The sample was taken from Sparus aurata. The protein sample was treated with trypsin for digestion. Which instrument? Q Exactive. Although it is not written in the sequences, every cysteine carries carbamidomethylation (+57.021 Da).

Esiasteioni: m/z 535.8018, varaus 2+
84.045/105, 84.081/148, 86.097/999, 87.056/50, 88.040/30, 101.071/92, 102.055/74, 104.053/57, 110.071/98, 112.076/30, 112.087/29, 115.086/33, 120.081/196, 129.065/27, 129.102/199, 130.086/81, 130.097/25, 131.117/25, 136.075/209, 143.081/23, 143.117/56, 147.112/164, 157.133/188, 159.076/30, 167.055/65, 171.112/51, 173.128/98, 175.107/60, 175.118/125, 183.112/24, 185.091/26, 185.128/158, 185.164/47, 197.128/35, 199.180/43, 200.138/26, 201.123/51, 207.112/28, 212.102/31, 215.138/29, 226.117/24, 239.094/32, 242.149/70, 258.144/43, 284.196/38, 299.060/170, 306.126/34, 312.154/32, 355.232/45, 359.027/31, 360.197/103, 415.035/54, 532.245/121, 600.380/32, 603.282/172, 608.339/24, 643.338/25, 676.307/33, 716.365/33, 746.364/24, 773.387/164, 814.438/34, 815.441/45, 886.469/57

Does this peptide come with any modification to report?
No, there is none to report.

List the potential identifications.
ALLGLAGDGAGR
Assignment confidence: 0.99

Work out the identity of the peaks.
  175.12 y(1)
  360.20 y(4)
  532.25 y(6)
  603.28 y(7)
  716.37 y(8)
  773.39 y(9)
  886.47 y(10)
  185.13 b(2)
  355.23 b(4)
  157.13 a(2)
  101.07 internal-AG-28
  129.07 internal-AG
  143.12 internal-LG-28
  171.11 internal-LG
  242.15 internal-GLA
  284.20 internal-LLG
  86.10 imm(L/I)
  88.04 imm(D)
  112.09 imm(R-17)

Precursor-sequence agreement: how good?
Error +1.0 ppm vs. calculated m/z 535.8013.

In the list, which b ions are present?
b2 and b4.